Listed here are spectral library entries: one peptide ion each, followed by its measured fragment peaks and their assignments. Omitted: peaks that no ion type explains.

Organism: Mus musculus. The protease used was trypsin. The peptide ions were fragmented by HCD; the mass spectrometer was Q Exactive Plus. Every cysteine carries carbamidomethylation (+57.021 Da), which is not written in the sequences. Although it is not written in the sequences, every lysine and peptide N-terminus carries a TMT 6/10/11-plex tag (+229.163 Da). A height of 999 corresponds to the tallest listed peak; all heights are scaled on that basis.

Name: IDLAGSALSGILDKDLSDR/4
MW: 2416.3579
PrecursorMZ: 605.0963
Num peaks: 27
158.09 78 y1-NH3
175.12 809 y1
201.12 90 internal LS
230.17 482 intact tag
258.14 109 internal LSG
315.26 101 a1
343.25 129 b1
377.18 88 y3
458.28 773 b2
473.29 98 internal DK
481.78 542 y6^2+
490.26 499 y4
539.29 268 y7^2+
571.36 877 b3
595.83 431 y8^2+
642.40 392 b4
652.37 120 y9^2+
680.88 547 y10^2+
699.42 470 b5
724.40 999 y11^2+
758.46 124 a6
768.44 602 b6-H2O
780.94 264 y12^2+
786.45 481 b6
829.49 88 a7
839.48 191 b7-H2O
857.49 471 b7
Match confidence: very strong

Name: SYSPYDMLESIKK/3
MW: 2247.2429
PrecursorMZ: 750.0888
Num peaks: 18
136.08 214 imm(Y)
185.09 102 internal SP
230.17 999 intact tag
317.20 197 b1
376.15 125 internal PYD
376.27 741 y1
467.33 192 y4^2+
480.26 133 b2
531.85 75 y5^2+
539.30 74 a3
567.30 251 b3
653.91 167 y7^2+
733.53 110 y2
744.42 73 precursor-NH3^3+
841.48 96 y10^2+
933.65 97 y4
942.44 275 b6
1073.48 79 b7
Match confidence: very strong

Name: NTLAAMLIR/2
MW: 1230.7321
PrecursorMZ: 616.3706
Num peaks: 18
104.05 149 imm(M)
158.09 151 y1-NH3
175.12 999 y1
230.17 785 intact tag
271.18 141 y2-NH3
316.22 88 a1
344.21 200 b1
384.26 70 y3-NH3
445.26 127 b2
558.34 186 b3
607.86 92 precursor-NH3^2+
629.38 316 b4
674.40 78 y6
700.42 665 b5
787.48 72 y7
831.45 382 b6
888.53 92 y8
944.54 141 b7
Match confidence: very strong

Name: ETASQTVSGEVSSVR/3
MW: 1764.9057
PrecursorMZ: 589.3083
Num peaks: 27
101.07 127 imm(Q)
145.06 80 internal SG
175.12 328 y1
187.11 106 internal VS
230.17 150 intact tag
257.16 85 y2-NH3
274.10 168 internal SGE
359.21 134 b1
361.22 92 y3
448.25 241 y4
460.26 245 b2
503.30 90 a3
531.30 615 b3
547.32 301 y5
600.32 212 b4-H2O
618.33 415 b4
676.36 85 y6
718.39 94 a5
728.38 86 b5-H2O
733.38 370 y7
746.39 332 b5
802.40 80 y8-H2O
820.41 999 y8
829.42 370 b6-H2O
847.43 200 b6
919.48 136 y9
1020.53 86 y10
Match confidence: very strong